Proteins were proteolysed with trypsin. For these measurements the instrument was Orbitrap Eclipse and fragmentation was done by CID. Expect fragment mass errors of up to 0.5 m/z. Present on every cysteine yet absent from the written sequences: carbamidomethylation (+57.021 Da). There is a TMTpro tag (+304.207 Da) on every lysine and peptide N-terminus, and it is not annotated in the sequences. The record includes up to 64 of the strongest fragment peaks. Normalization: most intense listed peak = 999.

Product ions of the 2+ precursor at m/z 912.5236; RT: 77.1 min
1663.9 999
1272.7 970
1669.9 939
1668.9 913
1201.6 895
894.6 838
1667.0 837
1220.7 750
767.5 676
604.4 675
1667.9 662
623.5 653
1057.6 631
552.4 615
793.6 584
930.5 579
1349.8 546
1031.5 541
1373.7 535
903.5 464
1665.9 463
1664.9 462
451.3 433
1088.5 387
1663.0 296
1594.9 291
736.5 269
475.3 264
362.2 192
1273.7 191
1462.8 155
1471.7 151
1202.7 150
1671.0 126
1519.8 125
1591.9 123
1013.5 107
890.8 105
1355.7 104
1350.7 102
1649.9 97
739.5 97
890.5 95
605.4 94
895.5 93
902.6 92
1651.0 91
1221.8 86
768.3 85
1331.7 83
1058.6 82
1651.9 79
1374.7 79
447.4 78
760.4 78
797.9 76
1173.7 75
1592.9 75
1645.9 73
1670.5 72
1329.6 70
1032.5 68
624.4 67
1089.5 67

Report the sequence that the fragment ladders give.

Precursor m/z = 912.5236, charge = 2+, neutral mass = 1823.033 Da.

y ladder (C-terminus first), start = water + proton (19.018):
y1 451.3: +432.3 = K(+304.21)
y2 552.4: +101.1 = T
y3 623.5: +71.1 = A
y4 736.5: +113.0 = L/I
y5 793.6: +57.1 = G
y6 894.6: +101.0 = T
y7 1057.6: +163.0 = Y
y8 1220.7: +163.1 = Y
y9 1349.8: +129.1 = E
y10 1462.8: +113.0 = L/I
Taking the last y ion from MH+ leaves 361.2 = G with the terminal +304.21

b series (read from the N-terminus; start 1.007, a proton):
b1 362.2: +361.2 = G with the terminal +304.21
b2 475.3: +113.1 = L/I
b3 604.4: +129.1 = E
b4 767.5: +163.1 = Y
b5 930.5: +163.0 = Y
b6 1031.5: +101.0 = T
b7 1088.5: +57.0 = G
b8 1201.6: +113.1 = L/I
b9 1272.7: +71.1 = A
b10 1373.7: +101.0 = T
Remainder from the last b ion to MH+ minus water: 432.3 = K(+304.21)

GIEYYTGLATK matches; calculated mass 1823.033 Da. Telling L from I takes more than these masses.

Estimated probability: 0.99
Identified fragments: b1 362.2, a2 447.4, y1 451.3, b2 475.3, y2 552.4, b3 604.4, y3 623.5, y3 isotope 624.4, y4 736.5, a4 739.5, b4 767.5, b4 isotope 768.3, y5 793.6, y6 894.6, y6 isotope 895.5, a5 902.6, parent-H2O 2+ 903.5, b5 930.5, b6-H2O 1013.5, b6 1031.5, b6 isotope 1032.5, y7 1057.6, y7 isotope 1058.6, b7 1088.5, b7 isotope 1089.5, a8 1173.7, b8 1201.6, y8 1220.7, y8 isotope 1221.8, b9 1272.7, b9 isotope 1273.7, y9-H2O 1331.7, y9 1349.8, y9 isotope 1350.7, b10-H2O 1355.7, b10 1373.7, b10 isotope 1374.7, y10 1462.8